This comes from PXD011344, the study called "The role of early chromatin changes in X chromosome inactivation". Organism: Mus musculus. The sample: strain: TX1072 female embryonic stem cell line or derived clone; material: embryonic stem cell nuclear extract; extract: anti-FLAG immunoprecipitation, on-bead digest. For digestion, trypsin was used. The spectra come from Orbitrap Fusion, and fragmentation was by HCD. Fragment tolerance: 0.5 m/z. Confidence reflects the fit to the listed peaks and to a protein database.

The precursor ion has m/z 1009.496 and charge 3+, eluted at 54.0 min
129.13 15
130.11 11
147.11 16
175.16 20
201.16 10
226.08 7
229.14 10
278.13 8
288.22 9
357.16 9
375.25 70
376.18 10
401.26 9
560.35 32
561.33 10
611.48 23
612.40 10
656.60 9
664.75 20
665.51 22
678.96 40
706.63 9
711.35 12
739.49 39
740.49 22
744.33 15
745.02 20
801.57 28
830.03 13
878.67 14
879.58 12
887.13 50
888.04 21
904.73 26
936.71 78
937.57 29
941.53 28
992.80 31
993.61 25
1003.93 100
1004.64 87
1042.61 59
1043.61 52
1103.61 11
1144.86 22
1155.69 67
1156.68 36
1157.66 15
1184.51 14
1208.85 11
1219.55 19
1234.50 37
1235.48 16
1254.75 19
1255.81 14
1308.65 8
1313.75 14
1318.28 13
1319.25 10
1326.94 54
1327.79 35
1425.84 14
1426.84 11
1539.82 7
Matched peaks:
175.16 → y1
288.22 → y2
401.26 → y3
201.16 → y3(2+)
611.48 → y5
739.49 → y6
941.53 → y8
1042.61 → y9
1155.69 → y10
1254.75 → y11
1425.84 → y13
1539.82 → y14
904.73 → y16(2+)
1219.55 → b11
678.96 → b12(2+)
801.57 → b14(2+)
830.03 → b15(2+)
887.13 → b16(2+)
936.71 → b17(2+)
992.80 → b18(2+)
1144.86 → b21(2+)
1208.85 → b22(2+)
1313.75 → b24(2+)
744.33 → b13(2+) or b7-NH3
612.40 → y5 13C
740.49 → y6 13C
1156.68 → y10 13C
Top candidate: CLDGQPM(ox)KCNLHMNGNVITSDQPILLR
Match confidence: 98%
Modifications: oxidation on M7
Molecular formula: C126H212N38O40S4
Theoretical neutral mass: 3025.4606 Da
Protein: Polymerase delta-interacting protein 3 (Poldip3, Q8BG81)
Location: 338-364
Taxon: Mus musculus